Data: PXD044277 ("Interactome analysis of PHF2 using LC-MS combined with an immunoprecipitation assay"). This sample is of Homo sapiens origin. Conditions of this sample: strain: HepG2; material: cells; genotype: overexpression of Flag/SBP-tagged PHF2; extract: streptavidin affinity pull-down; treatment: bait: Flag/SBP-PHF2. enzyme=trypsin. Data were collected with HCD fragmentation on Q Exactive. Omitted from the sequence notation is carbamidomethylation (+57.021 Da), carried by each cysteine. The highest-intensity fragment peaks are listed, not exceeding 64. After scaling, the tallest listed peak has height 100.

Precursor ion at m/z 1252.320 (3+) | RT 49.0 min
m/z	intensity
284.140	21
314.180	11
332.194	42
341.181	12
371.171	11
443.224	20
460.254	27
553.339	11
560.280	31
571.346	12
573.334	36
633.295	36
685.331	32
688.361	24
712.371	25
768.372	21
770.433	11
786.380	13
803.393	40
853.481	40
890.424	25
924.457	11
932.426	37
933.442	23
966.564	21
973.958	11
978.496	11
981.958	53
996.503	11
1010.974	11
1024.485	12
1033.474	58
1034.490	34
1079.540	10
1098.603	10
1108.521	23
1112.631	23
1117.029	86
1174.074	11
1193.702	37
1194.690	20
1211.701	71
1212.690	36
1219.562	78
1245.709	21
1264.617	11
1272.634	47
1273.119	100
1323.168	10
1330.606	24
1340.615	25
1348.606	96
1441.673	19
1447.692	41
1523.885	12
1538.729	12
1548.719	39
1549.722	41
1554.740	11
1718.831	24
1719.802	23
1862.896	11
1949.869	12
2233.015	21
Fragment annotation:
| m/z | ion |
|---|---|
| 284.14 | int(PW) |
| 332.19 | y3 |
| 371.17 | int(PWS) |
| 443.22 | y4-NH3 |
| 460.25 | y4 |
| 553.34 | b6-H2O |
| 571.35 | b6 |
| 573.33 | y5 |
| 688.36 | y6 |
| 770.43 | b8 |
| 803.39 | y7 |
| 853.48 | b9-H2O |
| 932.43 | y8 |
| 966.56 | b10-H2O |
| 1033.47 | y9 |
| 1108.52 | y20-NH3^2+ |
| 1112.63 | b11 |
| 1117.03 | y20^2+ |
| 1193.70 | b12-H2O |
| 1194.69 | b12-NH3 |
| 1211.70 | b12 |
| 1219.56 | y10 |
| 1272.63 | y23^2+ |
| 1330.61 | y11-H2O |
| 1348.61 | y11 |
| 1447.69 | y12 |
| 1548.72 | y13 |
| 1549.72 | y13 13C |
| 1718.83 | y15 |
| 1862.90 | y17 |
| 2233.02 | y20 |
Top candidate: IASTVVAQTLQVPTLPWSGSGLTVEWTEDDLQQGK
Estimated probability: 90%
Modified residues: none; Calculated monoisotopic mass: 3753.9101 Da; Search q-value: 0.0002; From protein: Acetyl-CoA carboxylase 2 (ACACB, O00763); Species: Homo sapiens